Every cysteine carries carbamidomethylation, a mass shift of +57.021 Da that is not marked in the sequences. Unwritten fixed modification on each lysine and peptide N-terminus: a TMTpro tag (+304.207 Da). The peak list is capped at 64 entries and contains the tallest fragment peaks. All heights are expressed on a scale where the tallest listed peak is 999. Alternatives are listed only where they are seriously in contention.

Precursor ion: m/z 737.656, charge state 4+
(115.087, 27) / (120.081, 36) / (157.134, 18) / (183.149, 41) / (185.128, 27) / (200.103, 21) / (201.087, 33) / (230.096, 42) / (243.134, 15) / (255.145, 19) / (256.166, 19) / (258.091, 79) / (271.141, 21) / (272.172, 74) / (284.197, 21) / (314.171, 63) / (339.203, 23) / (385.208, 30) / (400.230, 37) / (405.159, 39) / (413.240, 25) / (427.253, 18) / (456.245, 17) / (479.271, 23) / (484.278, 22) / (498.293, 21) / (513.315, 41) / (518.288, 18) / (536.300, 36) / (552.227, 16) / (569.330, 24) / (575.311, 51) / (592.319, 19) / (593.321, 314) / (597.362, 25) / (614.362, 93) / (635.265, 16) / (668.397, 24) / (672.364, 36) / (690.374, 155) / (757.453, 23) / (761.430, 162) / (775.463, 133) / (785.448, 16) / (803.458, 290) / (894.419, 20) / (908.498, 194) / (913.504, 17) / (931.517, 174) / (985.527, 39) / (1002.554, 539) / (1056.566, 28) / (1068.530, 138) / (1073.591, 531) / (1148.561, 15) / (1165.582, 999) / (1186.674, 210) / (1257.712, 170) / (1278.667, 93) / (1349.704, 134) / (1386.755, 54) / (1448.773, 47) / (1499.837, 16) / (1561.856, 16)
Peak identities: 272.172: y2; 400.230: y3; 513.315: y4; 614.362: y5; 761.430: y6; 908.498: y7; 1068.530: y8; 1165.582: y9; 1278.667: y10; 1349.704: y11; 1448.773: y12; 1561.856: y13; 536.300: b3; 593.321: b4; 690.374: b5; 803.458: b6; 931.517: b7; 1002.554: b8; 1073.591: b9; 1186.674: b10; 1257.712: b11; 1386.755: b12; 1499.837: b13; 255.145: y2-NH3; 1148.561: y9-NH3; 518.288: b3-H2O; 575.311: b4-H2O; 672.364: b5-H2O; 785.448: b6-H2O; 913.504: b7-H2O; 985.527: b8-NH3; 1056.566: b9-NH3; 775.463: a6; 157.134: int AL-CO; 185.128: int AL; 200.103: int QA; 201.087: int AE; 230.096: int PC-CO; 243.134: int EL; 256.166: int AAL; 258.091: int PC; 271.141: int QAA; 284.197: int LVA; 314.171: int LAE; 339.203: int PIQ; 385.208: int ALAE; 405.159: int PCF; 413.240: int AELV; 427.253: int LAEL; 552.227: int PCFF; 120.081: immonium F
Interpretation: SGSGPIQAALAELVALPCFFTLQPR [0.99]
Modified residues: only the fixed ones
Molecular formula: C128[13C]7H216N32[15N]2O37S
Theoretical neutral mass: 2946.5962 Da
Share of listed intensity explained: 95%
Cleavages seen: 21 of 24
Protein: Neurocan core protein (Ncan, P55067)
Position in protein: 41-65
Taxon: Rattus norvegicus
Observed mass: 2946.595 Da
Residues whose order the peaks leave open: S1-S3, P24-R25

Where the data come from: The specimen is from Rattus norvegicus. Protease for the digest: trypsin. Tandem mass spectra were obtained on Q Exactive HF.